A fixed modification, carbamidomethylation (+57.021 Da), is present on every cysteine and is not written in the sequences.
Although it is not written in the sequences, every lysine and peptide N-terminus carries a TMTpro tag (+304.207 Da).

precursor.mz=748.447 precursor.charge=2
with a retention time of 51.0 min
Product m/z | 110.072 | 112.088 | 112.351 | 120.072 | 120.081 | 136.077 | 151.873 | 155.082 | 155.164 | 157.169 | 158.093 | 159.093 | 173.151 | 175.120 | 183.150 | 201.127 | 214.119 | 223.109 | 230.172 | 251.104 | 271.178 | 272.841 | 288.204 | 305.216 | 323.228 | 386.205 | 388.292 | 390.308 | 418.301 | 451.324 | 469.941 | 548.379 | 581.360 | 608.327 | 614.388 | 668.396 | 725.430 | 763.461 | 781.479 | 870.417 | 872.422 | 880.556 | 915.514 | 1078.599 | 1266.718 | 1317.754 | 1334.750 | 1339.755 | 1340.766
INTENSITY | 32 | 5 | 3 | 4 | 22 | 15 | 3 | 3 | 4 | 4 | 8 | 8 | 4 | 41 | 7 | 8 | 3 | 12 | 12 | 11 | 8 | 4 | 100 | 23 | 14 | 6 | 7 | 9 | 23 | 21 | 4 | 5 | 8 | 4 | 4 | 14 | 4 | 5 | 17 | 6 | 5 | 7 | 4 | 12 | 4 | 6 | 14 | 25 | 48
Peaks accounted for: 112.088: Imm-R-NH3 | 136.077: Imm-Y | 158.093: y1-NH3 | 175.120: y1 | 214.119: VN internal | 223.109: YS-CO internal | 251.104: YS internal | 271.178: y2-NH3 | 288.204: y2 | 305.216: cleaved tag | 386.205: y3-NH3 | 390.308: a1 | 418.301: b1 | 581.360: b2 | 668.396: b3 | 763.461: b4-H2O | 781.479: b4 | 880.556: b5 | 915.514: y8 | 1078.599: y9
Ranked matches:
* LYSLVNVDLR: 99%
Modifications: only the fixed ones
Elemental formula: C62[13C]7H115N15[15N]2O19
Monoisotopic mass: 1494.8731 Da
Intensity explained: 53%
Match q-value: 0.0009
Measured neutral mass: 1494.879 Da
Residues the ladder does not order: N6-D8

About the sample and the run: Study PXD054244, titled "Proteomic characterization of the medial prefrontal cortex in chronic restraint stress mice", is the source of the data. Sample species: Mus musculus. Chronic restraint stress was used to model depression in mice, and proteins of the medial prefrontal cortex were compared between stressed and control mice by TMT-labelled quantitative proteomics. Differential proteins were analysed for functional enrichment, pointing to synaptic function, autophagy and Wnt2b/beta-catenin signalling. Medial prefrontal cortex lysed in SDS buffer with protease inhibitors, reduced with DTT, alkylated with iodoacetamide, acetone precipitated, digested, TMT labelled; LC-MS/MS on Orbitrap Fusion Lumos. Recorded for this sample: material: medial prefrontal cortex. Proteins were cut into peptides with trypsin. Instrument = Orbitrap Fusion Lumos.